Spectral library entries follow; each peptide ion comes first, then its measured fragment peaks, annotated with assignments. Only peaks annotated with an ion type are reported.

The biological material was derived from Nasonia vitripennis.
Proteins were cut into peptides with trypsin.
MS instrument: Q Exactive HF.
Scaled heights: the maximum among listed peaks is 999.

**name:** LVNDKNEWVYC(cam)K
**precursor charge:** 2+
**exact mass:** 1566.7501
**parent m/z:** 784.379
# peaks
x:129.102 h:999 ion:y(1)-H2O
x:130.086 h:182 ion:y(1)-NH3
x:133.043 h:197 ion:imm C(cam)
x:136.075 h:516 ion:imm Y
x:147.112 h:289 ion:y(1)
x:185.164 h:560 ion:a(2)
x:213.159 h:290 ion:b(2)
x:289.132 h:56 ion:y(2)-H2O
x:307.142 h:666 ion:y(2)
x:324.101 h:54 ion:int YC(cam)
x:327.198 h:95 ion:b(3)
x:358.168 h:51 ion:int NDK
x:442.226 h:59 ion:b(4)
x:470.205 h:559 ion:y(3)
x:569.268 h:202 ion:y(4)
x:669.792 h:140 ion:y(10)-NH3++
x:678.302 h:435 ion:y(10)++
x:727.836 h:165 ion:y(11)++
x:755.360 h:165 ion:y(5)
x:775.379 h:59 ion:precursor-H2O++
x:775.864 h:132 ion:precursor-NH3++
x:813.401 h:59 ion:b(7)
x:884.395 h:145 ion:y(6)
x:998.440 h:289 ion:y(7)
x:1098.559 h:149 ion:b(9)
x:1126.533 h:132 ion:y(8)
x:1241.562 h:121 ion:y(9)
x:1261.612 h:102 ion:b(10)
x:1355.609 h:266 ion:y(10)
Estimated confidence: 99%

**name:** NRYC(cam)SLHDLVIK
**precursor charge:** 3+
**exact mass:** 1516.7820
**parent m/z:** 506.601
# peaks
x:110.071 h:444 ion:imm H
x:129.102 h:518 ion:y(1)-H2O
x:130.086 h:249 ion:y(1)-NH3
x:133.043 h:50 ion:imm C(cam)
x:136.075 h:999 ion:imm Y
x:147.112 h:432 ion:y(1)
x:260.196 h:77 ion:y(2)
x:523.725 h:361 ion:b(8)++
x:580.267 h:284 ion:b(9)++
x:629.803 h:96 ion:b(10)++
x:681.275 h:46 ion:b(5)
x:794.364 h:87 ion:b(6)
Estimated confidence: 98%

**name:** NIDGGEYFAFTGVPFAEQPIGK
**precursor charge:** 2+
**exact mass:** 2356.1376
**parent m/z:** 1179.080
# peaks
x:200.139 h:147 ion:a(2)
x:204.134 h:103 ion:y(2)
x:211.144 h:60 ion:int PI
x:228.134 h:107 ion:b(2)
x:254.150 h:144 ion:int GVP
x:414.271 h:409 ion:y(4)
x:525.301 h:111 ion:y(5)-NH3
x:542.330 h:85 ion:y(5)
x:573.265 h:135 ion:int PFAEQ
x:586.245 h:88 ion:b(6)
x:742.410 h:102 ion:y(7)
x:749.310 h:66 ion:b(7)
x:896.388 h:67 ion:b(8)
x:969.502 h:108 ion:y(9)-NH3
x:986.528 h:999 ion:y(9)
x:1142.617 h:267 ion:y(11)
x:1243.665 h:303 ion:y(12)
x:1390.737 h:283 ion:y(13)
x:1461.771 h:315 ion:y(14)
x:1608.848 h:138 ion:y(15)
x:1609.842 h:159 ion:y(15) iso1
x:1771.908 h:103 ion:y(16)
Estimated confidence: 99%

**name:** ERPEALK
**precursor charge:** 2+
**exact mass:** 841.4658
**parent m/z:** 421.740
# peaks
x:70.066 h:96 ion:imm P
x:84.045 h:46 ion:imm E-H2O
x:84.081 h:676 ion:imm K-NH3
x:86.097 h:366 ion:imm L/I
x:101.107 h:78 ion:imm K
x:129.102 h:999 ion:y(1)-H2O
x:130.086 h:368 ion:y(1)-NH3
x:147.113 h:474 ion:y(1)
x:242.184 h:53 ion:y(2)-H2O
x:260.195 h:66 ion:y(2)
x:269.123 h:69 ion:b(2)-NH3
x:286.148 h:67 ion:b(2)
x:331.233 h:44 ion:y(3)
x:357.219 h:120 ion:y(6)++
x:412.737 h:115 ion:precursor-H2O++
x:512.245 h:95 ion:b(4)
x:555.285 h:38 ion:a(5)
x:557.320 h:48 ion:y(5)
x:583.283 h:235 ion:b(5)
x:668.367 h:84 ion:a(6)
x:696.369 h:108 ion:b(6)
Estimated confidence: 99%

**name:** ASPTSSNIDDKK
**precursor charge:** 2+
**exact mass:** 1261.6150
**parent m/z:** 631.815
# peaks
x:129.102 h:184 ion:y(1)-H2O
x:130.087 h:20 ion:y(1)-NH3
x:131.082 h:98 ion:a(2)
x:147.113 h:129 ion:y(1)
x:159.077 h:112 ion:b(2)
x:171.113 h:104 ion:int PT-CO
x:199.108 h:133 ion:int PT
x:257.198 h:21 ion:y(2)-H2O
x:275.208 h:204 ion:y(2)
x:390.233 h:27 ion:y(3)
x:505.263 h:27 ion:y(4)
x:543.771 h:77 ion:y(10)-H2O++
x:552.780 h:999 ion:y(10)++
x:596.296 h:81 ion:y(11)++
x:622.808 h:63 ion:precursor-H2O++
x:623.304 h:155 ion:precursor-NH3++
x:819.419 h:90 ion:y(7)
x:906.450 h:302 ion:y(8)
x:1007.490 h:280 ion:y(9)
x:1104.554 h:144 ion:y(10)
Estimated confidence: 99%